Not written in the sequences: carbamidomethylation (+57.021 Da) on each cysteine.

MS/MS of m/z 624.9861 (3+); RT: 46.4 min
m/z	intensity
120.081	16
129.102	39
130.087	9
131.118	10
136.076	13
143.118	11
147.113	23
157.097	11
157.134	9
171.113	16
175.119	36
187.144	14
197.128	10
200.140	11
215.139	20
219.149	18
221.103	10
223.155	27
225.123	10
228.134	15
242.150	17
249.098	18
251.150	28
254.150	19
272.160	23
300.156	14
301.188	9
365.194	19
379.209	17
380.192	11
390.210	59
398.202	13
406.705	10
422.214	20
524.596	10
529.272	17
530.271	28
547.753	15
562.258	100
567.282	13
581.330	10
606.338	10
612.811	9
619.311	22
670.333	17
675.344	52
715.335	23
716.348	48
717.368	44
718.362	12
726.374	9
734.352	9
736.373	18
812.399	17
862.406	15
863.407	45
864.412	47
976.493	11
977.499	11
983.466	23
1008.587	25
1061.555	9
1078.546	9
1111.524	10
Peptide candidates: {"[Carbamyl]-LQHINLQGNHIGDSGAR": "99%"}
Modifications: carbamylation on the N-terminus | Calculated mass: 1871.9351 Da | Explained intensity: 43% | Measured neutral mass: 1871.936 Da | Order not fixed by the main ion series: I4-N5, G8-N9, G12-D13, S14-A16
Annotated peaks: y6 = 562.258 | y4 = 390.210 | y7 = 675.344 | y14-H2O 2+ = 717.368 | a1 = 129.102 | y1 = 175.119 | y15 3+ = 530.271 | y10 = 983.466 | precursor-NH3 3+ = 619.311 | b3 = 422.214 | int. HIN = 365.194 | int. QHI = 379.209 | y8 = 812.399 | y11-NH3 2+ = 547.753 | b1 = 157.097 | y11 = 1111.524 | y8 2+ = 406.705 | y12 2+ = 612.811 | b9 = 1061.555 | y14 2+ = 726.374

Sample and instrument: Sample: Homo sapiens. The sample: clinical group: histologically normal; time: adult; material: CD4+ T cells; extract: basic reversed-phase peptide fractionation; method: basic reversed-phase fractionation, LTQ Orbitrap Elite; fraction: 12. The protein sample was treated with trypsin for digestion. The peptide ions were fragmented by HCD.